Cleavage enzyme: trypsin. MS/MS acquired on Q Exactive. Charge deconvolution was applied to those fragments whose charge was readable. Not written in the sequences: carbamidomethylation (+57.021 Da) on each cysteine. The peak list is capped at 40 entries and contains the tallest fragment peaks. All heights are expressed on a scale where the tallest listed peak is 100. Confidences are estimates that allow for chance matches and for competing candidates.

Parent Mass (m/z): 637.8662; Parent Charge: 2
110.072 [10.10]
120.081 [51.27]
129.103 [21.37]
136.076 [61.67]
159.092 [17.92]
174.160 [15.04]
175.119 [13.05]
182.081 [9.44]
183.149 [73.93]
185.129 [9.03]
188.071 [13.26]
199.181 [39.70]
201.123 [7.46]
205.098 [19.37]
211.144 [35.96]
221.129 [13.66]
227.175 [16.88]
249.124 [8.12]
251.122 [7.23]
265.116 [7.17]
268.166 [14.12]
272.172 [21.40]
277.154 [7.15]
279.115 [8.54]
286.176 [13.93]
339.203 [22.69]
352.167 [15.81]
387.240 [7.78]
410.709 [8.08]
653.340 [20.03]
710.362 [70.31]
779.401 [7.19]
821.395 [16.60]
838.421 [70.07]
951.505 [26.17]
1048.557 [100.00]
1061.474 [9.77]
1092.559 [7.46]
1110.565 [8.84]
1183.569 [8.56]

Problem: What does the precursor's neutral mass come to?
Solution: Neutral mass = 2 × (m/z − 1.00728) = 1273.718 Da.

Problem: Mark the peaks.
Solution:
y1 +R	175.12
y5	653.34
y6 +G	710.36
y7 +Q	838.42
y8 +L	951.51
y9 +P	1048.56
b2 +IL	227.18
y7-NH3	821.40
y7-H2O^2	410.71
a2	199.18
internal-LP-CO	183.15
internal-LP	211.14
internal-PLQ	339.20
imm F	120.08

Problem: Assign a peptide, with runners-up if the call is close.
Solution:
1) ILPLQGPFFSR | 99%

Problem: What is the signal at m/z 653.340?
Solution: The ion observed at m/z 653.340 is y5. It represents the last 5 residues (PFFSR), charge 1+.

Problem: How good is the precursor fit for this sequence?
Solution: Calculation gives m/z 637.8664, hence an error of -0.3 ppm.

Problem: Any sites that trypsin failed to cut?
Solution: No missed sites.